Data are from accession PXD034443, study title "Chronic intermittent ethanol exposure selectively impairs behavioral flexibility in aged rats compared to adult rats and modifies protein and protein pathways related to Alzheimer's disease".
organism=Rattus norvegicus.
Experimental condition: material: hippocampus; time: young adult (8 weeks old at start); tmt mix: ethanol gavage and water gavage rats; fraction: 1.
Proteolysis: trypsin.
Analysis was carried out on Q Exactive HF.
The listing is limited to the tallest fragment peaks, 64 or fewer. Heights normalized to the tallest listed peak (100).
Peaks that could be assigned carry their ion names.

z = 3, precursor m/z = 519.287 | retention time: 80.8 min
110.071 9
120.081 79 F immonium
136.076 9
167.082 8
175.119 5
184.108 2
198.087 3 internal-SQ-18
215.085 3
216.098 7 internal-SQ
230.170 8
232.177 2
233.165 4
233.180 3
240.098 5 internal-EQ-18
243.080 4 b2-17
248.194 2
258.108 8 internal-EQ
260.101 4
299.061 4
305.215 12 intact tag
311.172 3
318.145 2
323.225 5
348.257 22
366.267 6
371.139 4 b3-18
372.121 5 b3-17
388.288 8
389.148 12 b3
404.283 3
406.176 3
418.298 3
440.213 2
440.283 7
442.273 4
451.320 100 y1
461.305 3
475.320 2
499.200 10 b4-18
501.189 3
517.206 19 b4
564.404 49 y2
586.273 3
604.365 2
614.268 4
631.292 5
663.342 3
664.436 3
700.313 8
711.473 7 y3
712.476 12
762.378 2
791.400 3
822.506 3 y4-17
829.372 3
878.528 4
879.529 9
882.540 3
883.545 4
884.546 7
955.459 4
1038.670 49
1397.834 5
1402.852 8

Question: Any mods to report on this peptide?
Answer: Yes. Modification list: a TMTpro tag on K10.

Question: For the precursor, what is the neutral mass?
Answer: (m/z − 1.00728) × 3 = 1554.839 Da.

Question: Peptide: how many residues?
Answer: A total of 10 residues.

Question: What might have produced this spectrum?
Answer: QMEQISQFLK[TMTpro] (secure)

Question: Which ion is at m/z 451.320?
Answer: Assignment for m/z 451.320: y1, i.e. the last residue (K), charge 1+.

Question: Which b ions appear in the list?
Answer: b3 and b4.

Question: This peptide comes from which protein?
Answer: Transgelin-3 (Tagln3, P37805), residues 89 to 98.

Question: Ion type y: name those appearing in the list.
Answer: y1, y2 and y3.